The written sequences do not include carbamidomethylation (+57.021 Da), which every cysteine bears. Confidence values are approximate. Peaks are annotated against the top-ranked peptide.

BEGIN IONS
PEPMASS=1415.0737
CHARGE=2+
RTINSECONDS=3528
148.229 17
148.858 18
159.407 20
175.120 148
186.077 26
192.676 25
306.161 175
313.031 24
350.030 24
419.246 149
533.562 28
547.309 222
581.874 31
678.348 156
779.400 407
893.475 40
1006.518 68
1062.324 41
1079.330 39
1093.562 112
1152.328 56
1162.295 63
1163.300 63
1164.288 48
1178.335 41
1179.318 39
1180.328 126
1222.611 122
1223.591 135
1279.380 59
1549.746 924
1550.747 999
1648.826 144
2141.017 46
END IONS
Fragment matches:
mz,ion
175.120,y1
306.161,y2
419.246,y3
547.309,y4
678.348,y5
779.400,y6
1006.518,y8
1093.562,y9
1222.611,y10
1549.746,y13
1550.747,y13 13C
1648.826,y14
Suggested sequence: (carb)-CCNDEGLECVPTEESNITMQIMR, probability 90%
Modifications: carbamylation on the N-terminus; Calculated mass: 2828.1544 Da; Mass error: -7.6 ppm; Bond coverage: 11 of 22; Organism: Homo sapiens; Measured neutral mass: 2828.133 Da; Order not shown by the fragments: C1-C9, P11-E13, N16-I17

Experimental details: Biological source: Homo sapiens. The technique used to fragment the peptides was HCD.